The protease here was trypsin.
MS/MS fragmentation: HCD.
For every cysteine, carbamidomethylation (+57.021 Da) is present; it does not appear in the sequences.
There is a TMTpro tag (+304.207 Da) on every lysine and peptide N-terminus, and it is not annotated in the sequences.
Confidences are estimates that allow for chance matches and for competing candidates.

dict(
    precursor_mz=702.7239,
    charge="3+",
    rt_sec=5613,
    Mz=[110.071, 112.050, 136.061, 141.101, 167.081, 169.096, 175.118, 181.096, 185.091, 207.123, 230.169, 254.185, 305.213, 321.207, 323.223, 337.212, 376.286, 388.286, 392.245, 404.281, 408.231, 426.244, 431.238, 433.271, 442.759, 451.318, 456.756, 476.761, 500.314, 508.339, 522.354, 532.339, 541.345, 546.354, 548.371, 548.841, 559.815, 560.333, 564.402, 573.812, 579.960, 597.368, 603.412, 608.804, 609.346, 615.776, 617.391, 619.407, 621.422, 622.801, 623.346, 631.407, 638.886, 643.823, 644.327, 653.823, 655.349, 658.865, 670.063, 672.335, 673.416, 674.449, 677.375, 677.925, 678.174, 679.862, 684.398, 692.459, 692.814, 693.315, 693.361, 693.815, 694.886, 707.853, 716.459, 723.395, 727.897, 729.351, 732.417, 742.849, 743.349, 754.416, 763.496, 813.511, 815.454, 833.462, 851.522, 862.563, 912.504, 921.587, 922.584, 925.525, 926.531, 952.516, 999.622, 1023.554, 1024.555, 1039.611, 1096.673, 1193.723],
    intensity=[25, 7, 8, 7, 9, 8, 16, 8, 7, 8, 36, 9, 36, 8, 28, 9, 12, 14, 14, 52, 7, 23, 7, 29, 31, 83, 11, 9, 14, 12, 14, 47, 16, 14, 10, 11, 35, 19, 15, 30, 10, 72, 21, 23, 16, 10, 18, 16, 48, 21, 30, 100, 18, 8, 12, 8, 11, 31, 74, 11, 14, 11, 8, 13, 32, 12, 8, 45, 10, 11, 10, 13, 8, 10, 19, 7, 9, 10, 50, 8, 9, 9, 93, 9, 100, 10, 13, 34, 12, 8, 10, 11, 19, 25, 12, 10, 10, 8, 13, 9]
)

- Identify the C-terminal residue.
  Lysine, written K.

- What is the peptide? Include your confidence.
  QIADT[Phospho]PPHVAAGLK (very strong, 99%)

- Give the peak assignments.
  110.071 = imm(H), 305.213 = whole tag, 431.238 = internal-PPHV, 433.271 = b1, 451.318 = y1, 500.314 = y7++, 546.354 = b2, 548.841 = y8++, 564.402 = y2, 573.812 = b8-H3PO4++, 597.368 = y9++, 603.412 = y3-H2O, 617.391 = b3, 621.422 = y3, 622.801 = b8++, 623.346 = b9-H3PO4++, 638.886 = y10-H3PO4++, 658.865 = b10-H3PO4++, 670.063 = prec-H3PO4+++, 672.335 = b9++, 674.449 = y4-H2O, 692.459 = y4, 707.853 = b10++, 732.417 = b4, 763.496 = y5, 815.454 = b5-H3PO4, 862.563 = y6, 912.504 = b6-H3PO4, 999.622 = y7, 1096.673 = y8, 1193.723 = y9

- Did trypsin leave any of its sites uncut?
  No missed cleavages.

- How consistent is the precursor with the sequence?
  A theoretical m/z of 702.7250 puts the error at -1.5 ppm.

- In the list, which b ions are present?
  b1, b2, b3, b4, b8, b9 and b10.